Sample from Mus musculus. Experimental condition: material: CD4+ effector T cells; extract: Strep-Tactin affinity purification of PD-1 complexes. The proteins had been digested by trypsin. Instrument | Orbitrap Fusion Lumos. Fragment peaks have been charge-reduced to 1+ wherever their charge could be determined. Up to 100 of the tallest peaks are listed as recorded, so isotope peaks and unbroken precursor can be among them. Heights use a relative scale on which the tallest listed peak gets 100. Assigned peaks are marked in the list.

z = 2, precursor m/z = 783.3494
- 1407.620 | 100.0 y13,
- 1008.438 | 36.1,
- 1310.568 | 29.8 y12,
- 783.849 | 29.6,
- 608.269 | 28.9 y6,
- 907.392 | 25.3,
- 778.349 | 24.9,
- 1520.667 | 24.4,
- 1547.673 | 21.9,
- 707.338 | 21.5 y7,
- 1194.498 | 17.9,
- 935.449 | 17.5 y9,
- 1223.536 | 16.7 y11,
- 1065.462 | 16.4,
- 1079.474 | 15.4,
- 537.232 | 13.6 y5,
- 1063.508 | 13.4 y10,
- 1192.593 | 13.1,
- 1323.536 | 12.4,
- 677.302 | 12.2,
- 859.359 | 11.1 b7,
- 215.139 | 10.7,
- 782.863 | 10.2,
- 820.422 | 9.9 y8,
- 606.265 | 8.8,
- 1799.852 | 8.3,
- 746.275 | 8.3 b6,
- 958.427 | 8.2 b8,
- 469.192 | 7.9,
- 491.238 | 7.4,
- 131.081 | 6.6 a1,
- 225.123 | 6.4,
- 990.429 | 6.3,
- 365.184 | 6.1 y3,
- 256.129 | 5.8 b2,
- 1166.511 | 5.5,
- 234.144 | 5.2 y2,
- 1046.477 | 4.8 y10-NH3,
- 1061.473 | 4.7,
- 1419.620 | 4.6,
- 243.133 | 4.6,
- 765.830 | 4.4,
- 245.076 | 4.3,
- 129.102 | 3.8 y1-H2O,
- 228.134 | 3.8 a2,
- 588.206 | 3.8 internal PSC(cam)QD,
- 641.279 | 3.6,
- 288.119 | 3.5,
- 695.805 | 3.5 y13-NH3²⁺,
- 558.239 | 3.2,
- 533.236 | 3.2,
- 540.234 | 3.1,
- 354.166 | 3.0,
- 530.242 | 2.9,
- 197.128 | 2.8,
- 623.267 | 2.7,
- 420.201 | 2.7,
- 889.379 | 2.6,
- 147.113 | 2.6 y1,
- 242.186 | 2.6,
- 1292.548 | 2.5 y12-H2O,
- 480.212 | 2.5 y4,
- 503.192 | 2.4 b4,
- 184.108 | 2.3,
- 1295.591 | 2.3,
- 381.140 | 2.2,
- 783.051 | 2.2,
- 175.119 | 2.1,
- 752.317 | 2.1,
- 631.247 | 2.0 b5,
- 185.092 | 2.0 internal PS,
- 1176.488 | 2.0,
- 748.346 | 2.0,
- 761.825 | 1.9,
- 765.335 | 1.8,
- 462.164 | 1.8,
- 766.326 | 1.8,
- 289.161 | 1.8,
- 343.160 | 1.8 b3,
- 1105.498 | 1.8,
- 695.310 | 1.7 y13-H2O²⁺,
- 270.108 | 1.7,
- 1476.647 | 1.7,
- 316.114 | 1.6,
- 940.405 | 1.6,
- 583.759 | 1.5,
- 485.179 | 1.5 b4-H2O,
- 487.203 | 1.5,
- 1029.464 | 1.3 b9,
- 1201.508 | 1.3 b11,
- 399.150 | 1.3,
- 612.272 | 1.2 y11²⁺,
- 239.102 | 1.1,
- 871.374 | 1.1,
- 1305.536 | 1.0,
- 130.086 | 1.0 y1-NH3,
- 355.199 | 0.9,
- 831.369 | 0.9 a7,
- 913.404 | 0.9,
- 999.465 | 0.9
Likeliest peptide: (cam)-TPSC(cam)QDIVAGDMSK, 80%